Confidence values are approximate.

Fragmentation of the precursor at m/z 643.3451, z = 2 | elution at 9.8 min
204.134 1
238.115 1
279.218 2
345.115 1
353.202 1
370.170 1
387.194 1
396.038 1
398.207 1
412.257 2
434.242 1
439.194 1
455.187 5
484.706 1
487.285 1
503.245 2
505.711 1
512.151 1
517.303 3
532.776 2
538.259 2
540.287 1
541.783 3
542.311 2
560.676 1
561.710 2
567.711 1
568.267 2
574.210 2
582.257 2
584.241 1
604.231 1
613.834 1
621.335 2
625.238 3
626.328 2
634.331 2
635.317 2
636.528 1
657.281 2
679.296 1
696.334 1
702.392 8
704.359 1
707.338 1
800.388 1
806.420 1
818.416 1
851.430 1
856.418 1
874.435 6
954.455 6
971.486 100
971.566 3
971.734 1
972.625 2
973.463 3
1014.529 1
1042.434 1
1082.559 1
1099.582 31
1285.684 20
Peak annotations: 517.303 [y4]; 702.392 [y6]; 874.435 [y8]; 971.486 [y9]; 1099.582 [y10]; 412.257 [b4]; 387.194 [y3-NH3]; 800.388 [y7-NH3]; 856.418 [y8-H2O]; 954.455 [y9-NH3]; 1082.559 [y10-NH3]; 541.783 [y10-NH3²⁺]; 634.331 [p-H2O²⁺]; 1285.684 [p]; 455.187 [internal-PGDGQ]; 568.267 [internal-PGDGQL]
Peptide candidates:
1) SVKPGDGQLQTR, probability 0.90
Molecular formula: C53H92N18O19
Precursor mass error: -2.3 ppm
Bond coverage: 5 of 11
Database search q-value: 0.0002
Measured neutral mass: 1284.676 Da
Residues whose order the peaks leave open: S1-V2, G5-D6, G7-Q8, L9-R12

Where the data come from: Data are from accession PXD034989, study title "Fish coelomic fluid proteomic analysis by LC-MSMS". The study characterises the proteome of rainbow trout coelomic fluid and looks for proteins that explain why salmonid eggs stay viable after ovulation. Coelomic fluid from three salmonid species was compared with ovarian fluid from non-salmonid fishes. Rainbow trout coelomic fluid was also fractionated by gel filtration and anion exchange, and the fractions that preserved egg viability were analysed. Enzymatic digestion was performed using trypsin. The instrument used was timsTOF Pro.